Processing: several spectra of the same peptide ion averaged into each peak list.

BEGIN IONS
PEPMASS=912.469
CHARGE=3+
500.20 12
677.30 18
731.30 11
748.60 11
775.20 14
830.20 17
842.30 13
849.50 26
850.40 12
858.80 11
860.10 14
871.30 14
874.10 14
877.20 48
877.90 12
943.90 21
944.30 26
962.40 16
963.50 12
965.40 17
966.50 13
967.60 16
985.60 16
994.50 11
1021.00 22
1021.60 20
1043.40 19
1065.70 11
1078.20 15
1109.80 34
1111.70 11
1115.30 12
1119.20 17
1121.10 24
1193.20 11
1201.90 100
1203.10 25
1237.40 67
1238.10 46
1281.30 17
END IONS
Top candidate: LSLGEPFTVSGVSGDDLVLTAC(cam)LAASR (confidence 90%)
Modifications: carbamidomethylation on C22
Taxon: Schizosaccharomyces pombe
What each peak is:
b5+ 500.20
y6+ 677.30
y14++ or y7-NH3+ 731.30
y15++ 775.20
y8+ 849.50
y8+ iso1 850.40
b19++ 943.90
y9+ 962.40
y9+ iso1 963.50
b20-H2O++ 985.60
b20++ 994.50
b21-H2O++ 1021.00
b22++ or y22-H2O++ 1109.80
b24-H2O++ 1193.20
b24++ 1201.90
b25++ 1237.40
b26++ 1281.30

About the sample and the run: The sample derives from Schizosaccharomyces pombe. Fragmentation was carried out by CID. Fragment m/z values are accurate only to about 0.5.